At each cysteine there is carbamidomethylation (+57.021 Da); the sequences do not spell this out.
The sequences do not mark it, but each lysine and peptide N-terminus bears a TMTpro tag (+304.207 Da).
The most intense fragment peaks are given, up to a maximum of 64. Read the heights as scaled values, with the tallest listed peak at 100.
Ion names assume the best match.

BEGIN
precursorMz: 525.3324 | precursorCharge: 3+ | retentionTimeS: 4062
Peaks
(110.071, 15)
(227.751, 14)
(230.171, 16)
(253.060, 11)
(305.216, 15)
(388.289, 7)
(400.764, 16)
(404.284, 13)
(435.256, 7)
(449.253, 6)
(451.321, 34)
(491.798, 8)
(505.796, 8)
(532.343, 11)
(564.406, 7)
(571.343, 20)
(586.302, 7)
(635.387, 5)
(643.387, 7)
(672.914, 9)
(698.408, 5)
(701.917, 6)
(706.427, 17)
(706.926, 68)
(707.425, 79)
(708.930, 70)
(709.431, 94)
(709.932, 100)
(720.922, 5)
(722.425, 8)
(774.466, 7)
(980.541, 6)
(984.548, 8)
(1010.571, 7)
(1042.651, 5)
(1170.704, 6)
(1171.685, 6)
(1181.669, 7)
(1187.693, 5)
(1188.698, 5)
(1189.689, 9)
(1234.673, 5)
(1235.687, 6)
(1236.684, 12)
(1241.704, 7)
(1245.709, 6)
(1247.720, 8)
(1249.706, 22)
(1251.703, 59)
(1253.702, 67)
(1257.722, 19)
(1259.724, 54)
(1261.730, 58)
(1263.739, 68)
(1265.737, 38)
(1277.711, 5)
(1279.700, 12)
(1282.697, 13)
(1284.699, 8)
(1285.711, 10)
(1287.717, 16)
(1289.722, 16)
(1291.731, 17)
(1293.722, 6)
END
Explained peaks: nothing assigned
Sequences that fit: none found
Observed mass: 1572.975 Da

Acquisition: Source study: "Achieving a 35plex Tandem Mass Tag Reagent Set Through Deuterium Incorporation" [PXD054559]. Sample species: Homo sapiens. Sample conditions: material: cells. enzyme=trypsin. Fragmentation mode: HCD.